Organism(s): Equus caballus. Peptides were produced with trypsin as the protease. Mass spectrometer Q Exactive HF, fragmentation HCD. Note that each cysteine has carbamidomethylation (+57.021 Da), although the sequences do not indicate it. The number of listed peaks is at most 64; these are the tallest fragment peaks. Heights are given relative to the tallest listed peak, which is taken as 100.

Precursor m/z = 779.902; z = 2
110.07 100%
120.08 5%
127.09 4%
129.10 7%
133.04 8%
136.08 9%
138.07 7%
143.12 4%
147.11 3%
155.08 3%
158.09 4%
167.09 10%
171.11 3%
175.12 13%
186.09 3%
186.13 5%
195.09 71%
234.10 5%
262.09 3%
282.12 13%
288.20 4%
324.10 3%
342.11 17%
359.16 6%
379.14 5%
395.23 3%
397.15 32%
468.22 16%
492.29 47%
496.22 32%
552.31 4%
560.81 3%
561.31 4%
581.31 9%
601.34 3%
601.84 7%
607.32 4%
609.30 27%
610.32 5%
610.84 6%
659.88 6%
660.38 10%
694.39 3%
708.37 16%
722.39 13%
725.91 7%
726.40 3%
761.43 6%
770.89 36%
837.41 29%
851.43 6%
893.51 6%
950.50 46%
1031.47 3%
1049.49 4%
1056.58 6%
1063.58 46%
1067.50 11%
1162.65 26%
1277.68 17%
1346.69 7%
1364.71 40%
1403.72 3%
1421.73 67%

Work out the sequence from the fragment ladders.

The precursor ion (m/z 779.902, charge 2+) has a neutral mass of 1557.789 Da.

y series from the C-terminal end, starting value H2O + H+ (19.018):
y1 175.12: +156.10 = R
y2 288.20: +113.08 = L/I
y4 492.29: +204.09 = perhaps F + G (order unknown)
y5 607.32: +115.03 = D
y6 708.37: +101.05 = T
y7 837.41: +129.04 = E
y8 950.50: +113.09 = L/I
y9 1063.58: +113.08 = L/I
y10 1162.65: +99.07 = V
y11 1277.68: +115.03 = D
y12 1364.71: +87.03 = S
y13 1421.73: +57.02 = G
From: last y ion; to: whole peptide (MH+); difference: 137.07 = H

From the N-terminus, the b series, with one proton (1.007) as its origin:
b2 195.09: +194.08 = perhaps G + H (order unknown)
b3 282.12: +87.03 = S
b4 397.15: +115.03 = D
b5 496.22: +99.07 = V
b6 609.30: +113.08 = L/I
b7 722.39: +113.09 = L/I
b8 851.43: +129.04 = E
b10 1067.50: +216.07 = perhaps D + T, or E + S (order unknown)

These steps get as far as HGSDVLLETD<gap 204.09>LR, leaving the gaps open. L is written for L/I.

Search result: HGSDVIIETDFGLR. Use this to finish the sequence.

FG weighs 204.090, for the gap of 204.09.
Its calculated mass is 1557.779 Da, and the precursor gives 1557.789.

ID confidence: 0.99
Interpreted peaks:
- Imm-H, 110.07
- Imm-F, 120.08
- int GL-CO, 143.12
- y1-NH3, 158.09
- a2, 167.09
- int GL, 171.11
- y1, 175.12
- b2, 195.09
- b3, 282.12
- y2, 288.20
- int GSDV, 359.16
- b4-H2O, 379.14
- b4, 397.15
- a5, 468.22
- y4, 492.29
- b5, 496.22
- a6, 581.31
- y5, 607.32
- b6, 609.30
- a7, 694.39
- y6, 708.37
- b7, 722.39
- p-H2O++, 770.89
- y7, 837.41
- b8, 851.43
- y8, 950.50
- b10-H2O, 1049.49
- y9, 1063.58
- b10, 1067.50
- y10, 1162.65
- y11, 1277.68
- y12-H2O, 1346.69
- y12, 1364.71
- y13-H2O, 1403.72
- y13, 1421.73